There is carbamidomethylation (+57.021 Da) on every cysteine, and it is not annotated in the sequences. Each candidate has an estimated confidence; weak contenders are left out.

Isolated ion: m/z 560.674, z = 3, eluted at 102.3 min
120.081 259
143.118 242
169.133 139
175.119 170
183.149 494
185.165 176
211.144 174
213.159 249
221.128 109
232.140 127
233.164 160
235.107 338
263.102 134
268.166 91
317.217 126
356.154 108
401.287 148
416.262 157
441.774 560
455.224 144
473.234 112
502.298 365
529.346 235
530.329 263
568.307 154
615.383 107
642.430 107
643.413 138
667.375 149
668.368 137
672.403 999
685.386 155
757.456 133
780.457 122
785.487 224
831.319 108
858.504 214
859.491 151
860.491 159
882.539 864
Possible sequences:
1) GTNTVIVLPIGIGQLGK (99%)
PTMs: none | Bonds covered: 8 of 16 | From protein: Probable L,D-transpeptidase YbiS (ybiS, P0AAY0) | Position in protein: 116-132 | Protein's organism: Escherichia coli | Order not fixed by the main ion series: G1-V5, I6-V7, G13-Q14, L15-K17
Fragment assignments:
183.149 LP-28 internal
185.165 VI-28 internal
211.144 LP internal
213.159 VI internal
268.166 PIG internal
317.217 y3
356.154 b4-18
441.774 y9^2
455.224 b5-18
473.234 b5
502.298 y5
568.307 b6-18
615.383 y6
667.375 b7-18
672.403 y7
685.386 b7
780.457 b8-18
785.487 y8
882.539 y9

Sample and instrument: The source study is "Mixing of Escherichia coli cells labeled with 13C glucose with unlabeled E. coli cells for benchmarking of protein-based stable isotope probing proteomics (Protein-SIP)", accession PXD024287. The sample comes from Escherichia coli. SDT lysis at 95 °C, FASP tryptic digestion; 400 ng peptides on a C18 precolumn and 50 cm PepMap C18 EASY-Spray column, 140 min gradient, Q Exactive Plus, MS1 resolution 70,000. Recorded for this sample: strain: K-12; material: cell pellet; medium: M9 minimal medium with glucose. The digestion used trypsin. Instrument: Q Exactive Plus; fragmentation: HCD.